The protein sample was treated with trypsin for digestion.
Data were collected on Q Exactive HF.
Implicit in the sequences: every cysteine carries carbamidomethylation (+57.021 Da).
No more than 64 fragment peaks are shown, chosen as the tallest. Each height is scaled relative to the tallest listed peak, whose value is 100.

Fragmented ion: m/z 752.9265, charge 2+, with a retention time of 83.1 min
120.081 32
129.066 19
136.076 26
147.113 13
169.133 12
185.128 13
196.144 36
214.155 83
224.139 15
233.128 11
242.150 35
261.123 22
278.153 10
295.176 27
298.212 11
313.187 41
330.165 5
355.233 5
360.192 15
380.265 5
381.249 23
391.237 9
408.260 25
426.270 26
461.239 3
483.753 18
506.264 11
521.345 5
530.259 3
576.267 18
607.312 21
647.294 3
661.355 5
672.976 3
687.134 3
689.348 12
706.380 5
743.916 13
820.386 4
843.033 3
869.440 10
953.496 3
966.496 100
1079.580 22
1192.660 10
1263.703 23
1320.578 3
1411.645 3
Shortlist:
1. QIALLPYVTDLMK (prob. 99%)
Modified residues: none | Formula: C70H117N15O19S | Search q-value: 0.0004
Ion assignments: 966.50 [y8], 214.16 [a2], 313.19 [b3], 242.15 [b2], 295.18 [b3-H2O], 136.08 [imm(Y)], 426.27 [b4], 408.26 [b4-H2O], 1263.70 [y11], 261.12 [int PY], 1079.58 [y9], 607.31 [y5], 576.27 [int PYVTD], 483.75 [y8++], 360.19 [int PYV], 224.14 [b2-H2O], 147.11 [y1], 743.92 [precursor-H2O++], 185.13 [int IA], 689.35 [y6-NH3], 233.13 [int PY-CO], 298.21 [int IAL], 506.26 [y4], 1192.66 [y10], 869.44 [y7], 278.15 [y2], 391.24 [y3], 330.17 [int TDL], 706.38 [y6], 521.35 [b5-H2O], 461.24 [int PYVT]